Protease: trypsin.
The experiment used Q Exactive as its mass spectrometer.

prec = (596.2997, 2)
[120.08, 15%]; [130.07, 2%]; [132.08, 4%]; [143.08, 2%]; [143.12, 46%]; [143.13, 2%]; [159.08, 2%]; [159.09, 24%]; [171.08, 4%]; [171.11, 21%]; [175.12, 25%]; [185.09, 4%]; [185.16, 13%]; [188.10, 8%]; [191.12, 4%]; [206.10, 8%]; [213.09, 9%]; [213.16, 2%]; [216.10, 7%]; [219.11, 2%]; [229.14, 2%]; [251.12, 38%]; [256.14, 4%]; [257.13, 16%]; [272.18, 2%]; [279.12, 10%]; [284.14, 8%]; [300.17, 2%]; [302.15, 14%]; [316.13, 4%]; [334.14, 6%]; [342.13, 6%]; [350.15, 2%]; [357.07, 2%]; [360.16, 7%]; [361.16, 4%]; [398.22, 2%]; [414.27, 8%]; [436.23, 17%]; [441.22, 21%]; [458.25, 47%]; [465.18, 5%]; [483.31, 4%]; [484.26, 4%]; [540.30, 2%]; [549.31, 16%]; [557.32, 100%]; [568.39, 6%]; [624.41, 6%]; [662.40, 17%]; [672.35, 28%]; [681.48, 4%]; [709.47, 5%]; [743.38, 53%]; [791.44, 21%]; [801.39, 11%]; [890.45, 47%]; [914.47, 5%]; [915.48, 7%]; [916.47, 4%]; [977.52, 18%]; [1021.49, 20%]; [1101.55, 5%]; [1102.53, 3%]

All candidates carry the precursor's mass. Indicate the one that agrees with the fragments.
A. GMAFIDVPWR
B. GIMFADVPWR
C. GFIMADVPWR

Choice B, GIMFADVPWR. b and y ions matched in the spectrum: 4 for A, 9 for B and 5 for C.

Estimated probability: 0.99
Labelled peaks:
imm F	120.08
a2	143.12
imm W	159.09
b2	171.11
y1	175.12
FA-CO internal	191.12
FA internal	219.11
MF-CO internal	251.12
MF internal	279.12
b3-H2O	284.14
b3	302.15
FAD internal	334.14
MFA internal	350.15
y3-NH3	441.22
y3	458.25
MFAD internal	465.18
y4	557.32
y5	672.35
y6	743.38
y7	890.45
y8	1021.49